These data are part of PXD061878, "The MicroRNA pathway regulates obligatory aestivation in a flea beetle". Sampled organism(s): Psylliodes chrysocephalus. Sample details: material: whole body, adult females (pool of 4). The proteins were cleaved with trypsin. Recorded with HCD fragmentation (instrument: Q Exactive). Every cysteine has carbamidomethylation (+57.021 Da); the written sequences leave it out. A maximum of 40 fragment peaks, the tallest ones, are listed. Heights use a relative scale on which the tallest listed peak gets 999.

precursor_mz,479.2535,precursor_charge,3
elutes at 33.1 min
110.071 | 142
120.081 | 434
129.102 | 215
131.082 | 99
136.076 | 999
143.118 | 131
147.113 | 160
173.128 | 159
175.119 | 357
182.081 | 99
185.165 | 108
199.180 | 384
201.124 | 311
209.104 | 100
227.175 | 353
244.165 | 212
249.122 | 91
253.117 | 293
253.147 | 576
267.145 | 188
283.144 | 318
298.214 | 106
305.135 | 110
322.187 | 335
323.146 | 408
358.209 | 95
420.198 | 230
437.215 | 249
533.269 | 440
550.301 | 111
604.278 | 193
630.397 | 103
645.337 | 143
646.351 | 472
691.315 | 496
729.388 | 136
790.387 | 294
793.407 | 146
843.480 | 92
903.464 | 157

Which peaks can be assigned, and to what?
[(175.119, "y1 +R"), (604.278, "y5"), (691.315, "y6 +S"), (790.387, "y7 +V"), (903.464, "y8 +I"), (209.104, "b2 +HA"), (323.146, "b3 +N"), (420.198, "b4 +P"), (267.145, "b5 2+ +I"), (305.135, "b3-H2O"), (110.071, "immonium H")]

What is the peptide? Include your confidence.
HANPIIVSAGWDR, 99%

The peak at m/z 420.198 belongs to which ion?
You are looking at b4 at m/z 420.198, which corresponds to the first 4 residues (HANP), charge 1+.